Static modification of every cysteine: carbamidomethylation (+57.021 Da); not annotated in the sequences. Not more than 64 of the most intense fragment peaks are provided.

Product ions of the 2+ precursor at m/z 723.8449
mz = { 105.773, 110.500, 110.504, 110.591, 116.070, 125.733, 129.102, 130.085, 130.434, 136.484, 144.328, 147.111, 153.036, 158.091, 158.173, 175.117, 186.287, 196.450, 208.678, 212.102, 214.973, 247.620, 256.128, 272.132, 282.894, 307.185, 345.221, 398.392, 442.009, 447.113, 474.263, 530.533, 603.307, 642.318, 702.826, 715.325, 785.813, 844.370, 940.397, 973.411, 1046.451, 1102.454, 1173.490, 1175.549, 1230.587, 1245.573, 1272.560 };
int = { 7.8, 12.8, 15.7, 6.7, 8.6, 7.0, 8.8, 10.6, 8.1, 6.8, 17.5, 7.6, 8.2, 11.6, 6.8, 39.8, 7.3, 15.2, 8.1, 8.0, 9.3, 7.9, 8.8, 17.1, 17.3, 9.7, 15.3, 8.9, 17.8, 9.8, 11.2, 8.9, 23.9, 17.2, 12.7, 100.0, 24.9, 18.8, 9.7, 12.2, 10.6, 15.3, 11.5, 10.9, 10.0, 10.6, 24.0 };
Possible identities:
1. RDIQESDEEAVR	99%
Molecular formula: C57H95N19O25
Mass error: +0.4 ppm
Protein match: Proteasome 26S subunit, non-ATPase 11 (PSMD11, A0A671YP00)
Location: 33-44
Protein's organism: Sparus aurata
Neutral mass: 1445.675 Da
Order not shown by the fragments: R1-D2, I3-E5, S6-D7
Fragment matches: y1 175.117; y3 345.221; y4 474.263; y5 603.307; y10 1175.549; b2 272.132; b5 642.318; b7 844.370; b8 973.411; b9 1102.454; b10 1173.490; b11 1272.560; y1-17 158.091; prec-17^2+ 715.325

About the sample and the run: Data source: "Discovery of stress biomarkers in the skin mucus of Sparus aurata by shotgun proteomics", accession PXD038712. The sample analysed here came from Sparus aurata. Recorded for this sample: material: skin mucus; treatment: repeated net-handling. The digest was prepared with trypsin. Acquisition was done on Q Exactive.